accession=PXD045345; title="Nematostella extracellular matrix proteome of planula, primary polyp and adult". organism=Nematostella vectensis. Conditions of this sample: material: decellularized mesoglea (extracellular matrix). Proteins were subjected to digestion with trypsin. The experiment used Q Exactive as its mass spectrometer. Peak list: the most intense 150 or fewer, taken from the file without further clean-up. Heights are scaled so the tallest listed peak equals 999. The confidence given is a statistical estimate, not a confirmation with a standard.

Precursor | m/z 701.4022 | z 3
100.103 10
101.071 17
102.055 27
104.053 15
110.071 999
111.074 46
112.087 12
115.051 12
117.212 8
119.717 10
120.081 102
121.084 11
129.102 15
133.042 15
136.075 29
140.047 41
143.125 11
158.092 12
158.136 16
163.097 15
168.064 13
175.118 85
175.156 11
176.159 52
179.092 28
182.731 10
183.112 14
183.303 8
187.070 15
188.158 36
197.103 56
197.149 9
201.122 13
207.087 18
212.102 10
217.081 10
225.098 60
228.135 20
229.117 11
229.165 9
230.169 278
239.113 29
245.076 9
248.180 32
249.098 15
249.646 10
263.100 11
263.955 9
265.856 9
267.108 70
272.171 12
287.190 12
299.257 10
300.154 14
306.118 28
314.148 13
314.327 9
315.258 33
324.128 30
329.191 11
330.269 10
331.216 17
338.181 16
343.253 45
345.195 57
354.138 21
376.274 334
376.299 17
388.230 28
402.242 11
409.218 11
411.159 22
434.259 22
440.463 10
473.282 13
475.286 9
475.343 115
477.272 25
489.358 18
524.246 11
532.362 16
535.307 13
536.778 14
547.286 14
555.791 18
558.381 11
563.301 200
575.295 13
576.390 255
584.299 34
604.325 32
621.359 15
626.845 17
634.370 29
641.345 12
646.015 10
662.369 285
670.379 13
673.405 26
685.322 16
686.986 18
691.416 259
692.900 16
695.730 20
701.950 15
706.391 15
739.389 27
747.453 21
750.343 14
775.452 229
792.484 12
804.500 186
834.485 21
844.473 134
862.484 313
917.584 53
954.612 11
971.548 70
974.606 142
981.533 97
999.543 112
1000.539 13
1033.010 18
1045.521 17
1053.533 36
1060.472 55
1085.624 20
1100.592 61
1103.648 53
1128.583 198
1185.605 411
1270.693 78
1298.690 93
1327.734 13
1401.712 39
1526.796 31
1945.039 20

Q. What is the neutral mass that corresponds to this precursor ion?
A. 2101.185 Da, from (m/z − 1.00728) × 3.

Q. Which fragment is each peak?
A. y1 at 376.274; y2 at 475.343; y3 at 576.390; y4 at 691.416; y5 at 804.500; y6 at 917.584; y7 at 974.606; y8 at 1103.648; y10 at 1327.734; b1 at 345.195; b3 at 563.301; b4 at 662.369; b5 at 775.452; b6 at 862.484; b7 at 999.543; b8 at 1128.583; b9 at 1185.605; b10 at 1298.690; b11^2+ at 706.391; b12 at 1526.796; y3-H2O at 558.381; y4-H2O at 673.405; b6-H2O at 844.473; b7-H2O at 981.533; b8-H2O^2+ at 555.791; b9-H2O^2+ at 584.299; a3 at 535.307; a4 at 634.370; a5 at 747.453; a6 at 834.485; a7 at 971.548; a8 at 1100.592; a10 at 1270.693; internal LS-H2O at 183.112; internal EG at 187.070; internal SH-CO at 197.103; internal LS at 201.122; internal SH-H2O at 207.087; internal DT at 217.081; internal SH at 225.098; internal LD at 229.117; internal HE-CO at 239.113; internal HE-H2O at 249.098; internal HE at 267.108; internal EGL at 300.154; internal HEG-H2O at 306.118; internal HEG at 324.128; internal LSH at 338.181; internal SHE at 354.138; internal SHEG at 411.159; E immonium at 102.055; H immonium at 110.071; F immonium at 120.081; cleaved tag at 230.169; H immonium isotope at 111.074; F immonium isotope at 121.084; b7 isotope at 1000.539

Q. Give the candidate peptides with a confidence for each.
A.
* (tmt)-DFAVLSHEGLLDTVK(tmt)	very strong, 99%

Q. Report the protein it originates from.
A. RING finger protein 141 (NEMVEDRAFT_v1g238555, A7RIK5), residues 21 to 35.

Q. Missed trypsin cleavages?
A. It has none.